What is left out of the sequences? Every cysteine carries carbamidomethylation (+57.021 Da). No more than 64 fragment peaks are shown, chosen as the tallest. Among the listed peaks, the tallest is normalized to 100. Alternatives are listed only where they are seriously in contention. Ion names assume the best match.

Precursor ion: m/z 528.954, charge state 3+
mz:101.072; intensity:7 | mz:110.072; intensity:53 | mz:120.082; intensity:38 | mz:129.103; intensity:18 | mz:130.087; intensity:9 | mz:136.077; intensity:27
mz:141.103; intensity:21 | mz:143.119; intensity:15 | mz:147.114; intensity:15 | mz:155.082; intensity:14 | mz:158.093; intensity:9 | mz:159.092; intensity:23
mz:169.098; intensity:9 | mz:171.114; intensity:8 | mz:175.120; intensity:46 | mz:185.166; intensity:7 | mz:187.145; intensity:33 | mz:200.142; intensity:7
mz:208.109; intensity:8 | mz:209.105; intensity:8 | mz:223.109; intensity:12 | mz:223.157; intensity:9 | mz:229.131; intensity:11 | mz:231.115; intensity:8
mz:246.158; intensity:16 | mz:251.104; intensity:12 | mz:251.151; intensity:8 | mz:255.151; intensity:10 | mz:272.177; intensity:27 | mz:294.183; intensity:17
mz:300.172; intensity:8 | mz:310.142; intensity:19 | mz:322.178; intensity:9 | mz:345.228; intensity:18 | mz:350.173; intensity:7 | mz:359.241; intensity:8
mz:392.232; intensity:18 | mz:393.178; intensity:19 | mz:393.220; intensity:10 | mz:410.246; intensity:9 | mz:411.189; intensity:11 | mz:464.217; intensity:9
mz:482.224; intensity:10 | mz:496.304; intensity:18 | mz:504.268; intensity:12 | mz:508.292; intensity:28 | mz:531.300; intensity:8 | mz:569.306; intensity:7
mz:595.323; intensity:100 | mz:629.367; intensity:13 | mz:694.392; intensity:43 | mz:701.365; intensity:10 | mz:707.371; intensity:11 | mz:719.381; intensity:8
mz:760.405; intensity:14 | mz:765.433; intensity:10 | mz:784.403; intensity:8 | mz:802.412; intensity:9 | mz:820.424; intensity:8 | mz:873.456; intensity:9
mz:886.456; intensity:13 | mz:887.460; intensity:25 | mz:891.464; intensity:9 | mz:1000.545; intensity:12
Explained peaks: 101.072 (a1); 136.077 (Imm-Y); 141.103 (internal AP-CO); 143.119 (internal AV-CO); 158.093 (y1-NH3); 169.098 (internal AP); 171.114 (internal AV); 175.120 (y1); 208.109 (b2-H2O); 223.109 (internal SY-CO); 229.131 (y2-NH3); 246.158 (y2); 251.104 (internal SY); 310.142 (internal PPD); 322.178 (b3-NH3); 345.228 (y3); 350.173 (internal VSY); 392.232 (b4-H2O); 393.220 (b4-NH3); 410.246 (b4); 411.189 (internal PPDT); 508.292 (y4); 595.323 (y5); 694.392 (y6); 701.365 (b7-H2O); 719.381 (b7); 765.433 (y7); 802.412 (b8-H2O); 820.424 (b8); 873.456 (b9-H2O); 891.464 (b9)
Hits:
- QPLAPPDTAVSYVAR 99%
Modifications: none | Formula: C71H113N19O22 | Monoisotopic mass: 1583.8308 Da | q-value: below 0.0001 | Species: Candida albicans

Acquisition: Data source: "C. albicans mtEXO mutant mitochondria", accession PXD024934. The biological source of the sample is Candida albicans. Sample conditions: material: isolated mitochondria; extract: FASP trypsin digest. Enzymatic digestion was performed using trypsin. Fragmentation by HCD; spectra measured on LTQ Orbitrap Elite.